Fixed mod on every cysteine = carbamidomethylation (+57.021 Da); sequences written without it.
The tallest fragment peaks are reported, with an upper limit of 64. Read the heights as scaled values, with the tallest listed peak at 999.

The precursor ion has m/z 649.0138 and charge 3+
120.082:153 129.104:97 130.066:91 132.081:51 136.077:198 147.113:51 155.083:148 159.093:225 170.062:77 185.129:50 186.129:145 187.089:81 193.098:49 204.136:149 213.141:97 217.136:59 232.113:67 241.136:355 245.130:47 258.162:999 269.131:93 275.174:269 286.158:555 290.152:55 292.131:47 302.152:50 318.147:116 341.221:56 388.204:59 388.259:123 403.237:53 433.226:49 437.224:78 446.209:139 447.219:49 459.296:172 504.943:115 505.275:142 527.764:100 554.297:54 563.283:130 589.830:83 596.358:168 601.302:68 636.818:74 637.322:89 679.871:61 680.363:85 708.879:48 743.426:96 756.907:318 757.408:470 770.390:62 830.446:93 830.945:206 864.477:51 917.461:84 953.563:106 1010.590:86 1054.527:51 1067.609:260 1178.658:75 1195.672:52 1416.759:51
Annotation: F immonium (120.082), y1-H2O (129.104), Y immonium (136.077), y1 (147.113), internal PG (155.083), W immonium (159.093), internal AI (185.129), y2 (204.136), internal FP-CO (217.136), internal FP (245.130), a2 (258.162), y3 (275.174), b2 (286.158), internal YQ (292.131), internal FPG (302.152), internal PGY (318.147), y4 (388.259), b3 (433.226), internal PGYQ (446.209), y5 (459.296), y15³⁺ (504.943), y15³⁺ isotope (505.275), y12-NH3²⁺ (589.830), y6 (596.358), y13²⁺ (679.871), y7 (743.426), y15²⁺ (756.907), y15²⁺ isotope (757.408), b14-H2O²⁺ (770.390), y16²⁺ (830.446), y9 (953.563), y10 (1010.590), y11 (1067.609), y12 (1195.672)
Possible sequences: {"WVFPGYQGGPLFHAIAGK": "99%"}
Elemental formula: C96H133N23O21
Precursor error: +7.7 ppm
Intensity explained: 69%
Bonds covered: 14 of 17
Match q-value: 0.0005
Neutral mass: 1944.020 Da
Residues the ladder does not order: W1-V2, P4-G5, P10-L11

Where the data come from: Cleaved with trypsin. Instrument = Orbitrap Fusion Lumos; fragmentation = HCD.